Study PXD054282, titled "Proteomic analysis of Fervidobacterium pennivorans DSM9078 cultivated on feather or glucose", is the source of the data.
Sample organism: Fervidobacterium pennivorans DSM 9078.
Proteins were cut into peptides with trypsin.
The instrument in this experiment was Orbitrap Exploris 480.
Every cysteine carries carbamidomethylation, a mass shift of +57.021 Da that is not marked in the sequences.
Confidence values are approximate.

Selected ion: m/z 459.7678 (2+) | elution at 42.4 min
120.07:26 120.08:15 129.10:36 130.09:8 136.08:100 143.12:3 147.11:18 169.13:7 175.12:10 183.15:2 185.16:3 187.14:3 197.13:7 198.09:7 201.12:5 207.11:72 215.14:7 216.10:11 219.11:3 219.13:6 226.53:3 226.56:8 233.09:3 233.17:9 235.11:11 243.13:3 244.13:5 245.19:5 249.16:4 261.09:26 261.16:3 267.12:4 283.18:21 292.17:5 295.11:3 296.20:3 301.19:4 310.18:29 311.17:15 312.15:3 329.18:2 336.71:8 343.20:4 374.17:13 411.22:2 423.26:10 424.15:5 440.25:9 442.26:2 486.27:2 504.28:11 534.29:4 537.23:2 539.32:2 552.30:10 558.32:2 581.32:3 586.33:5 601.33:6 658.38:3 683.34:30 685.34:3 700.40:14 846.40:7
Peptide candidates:
- FIKDPVVT - confident
Error: -1.3 ppm | Explained intensity: 16% | Bonds covered: 5 of 7 | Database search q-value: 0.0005 | Measured neutral mass: 917.521 Da | Peptide ends: one end was not made by the enzyme | Residues whose order the peaks leave open: F1-I2, K3-D4
Identified fragments: 120.07 (y1); 219.13 (y2); 658.38 (y6); 261.16 (b2); 504.28 (b4); 601.33 (b5); 700.40 (b6); 201.12 (y2-H2O); 486.27 (b4-H2O); 244.13 (b4-NH3++); 292.17 (b5-H2O++); 233.17 (a2); 120.08 (Imm-F)